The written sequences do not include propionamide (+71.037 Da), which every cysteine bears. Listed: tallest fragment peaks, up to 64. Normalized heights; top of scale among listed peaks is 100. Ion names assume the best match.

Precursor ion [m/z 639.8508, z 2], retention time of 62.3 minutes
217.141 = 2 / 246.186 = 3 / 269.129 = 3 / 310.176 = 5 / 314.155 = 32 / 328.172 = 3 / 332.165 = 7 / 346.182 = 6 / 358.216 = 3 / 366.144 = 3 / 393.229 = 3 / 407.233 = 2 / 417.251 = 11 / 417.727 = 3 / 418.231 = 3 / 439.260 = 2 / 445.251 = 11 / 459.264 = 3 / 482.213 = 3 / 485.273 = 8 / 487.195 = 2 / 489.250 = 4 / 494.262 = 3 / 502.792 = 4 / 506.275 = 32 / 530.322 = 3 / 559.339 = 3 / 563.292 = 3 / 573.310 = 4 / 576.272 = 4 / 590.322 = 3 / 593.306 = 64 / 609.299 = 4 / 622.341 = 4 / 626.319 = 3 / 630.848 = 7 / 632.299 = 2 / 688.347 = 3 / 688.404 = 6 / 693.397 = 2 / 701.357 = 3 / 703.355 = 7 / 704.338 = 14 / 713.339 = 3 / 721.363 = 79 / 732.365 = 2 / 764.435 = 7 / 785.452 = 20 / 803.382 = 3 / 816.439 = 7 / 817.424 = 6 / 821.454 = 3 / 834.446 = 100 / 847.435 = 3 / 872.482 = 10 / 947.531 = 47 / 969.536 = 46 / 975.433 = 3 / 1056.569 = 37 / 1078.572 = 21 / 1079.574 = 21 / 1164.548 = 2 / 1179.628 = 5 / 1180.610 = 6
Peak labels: y4+ 506.28; y5+ 593.31; y6+ 721.36; y7+ 834.45; y7++ 417.73; y8+ 947.53; y9+ 1078.57; y10+ 1179.63; y10++ 590.32; b3+ 332.17; b4+ 445.25; y4-NH3+ 489.25; y5-NH3+ 576.27; y6-H2O+ 703.36; y6-NH3+ 704.34; y7-H2O+ 816.44; y7-NH3+ 817.42; b3-H2O+ 314.16; precursor-H2O++ 630.85; int. TMI-H2O 328.17; int. TMI 346.18; int. MIL 358.22; int. TMIL 459.26; y7++ isotope 418.23; y9+ isotope 1079.57
Best hit: VTMILQSPSFR
Match confidence: almost certain, 99%
Lower-ranked matches: none
Chemical formula: C57H95N15O16S; Calculated mass: 1277.6802 Da; Bonds covered: 7 of 10; Protein: Beta-adducin (ADD2, P35612); Protein positions: 54-64; Species: Homo sapiens; Residues whose order the peaks leave open: P8-R11

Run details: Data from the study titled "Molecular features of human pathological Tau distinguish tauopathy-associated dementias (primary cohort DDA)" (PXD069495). organism=Homo sapiens. Sample conditions: material: cerebral cortex; clinical group: chronic traumatic encephalopathy; extract: sarkosyl-insoluble fraction. Protease for the digest: trypsin. Data were collected on timsTOF Pro.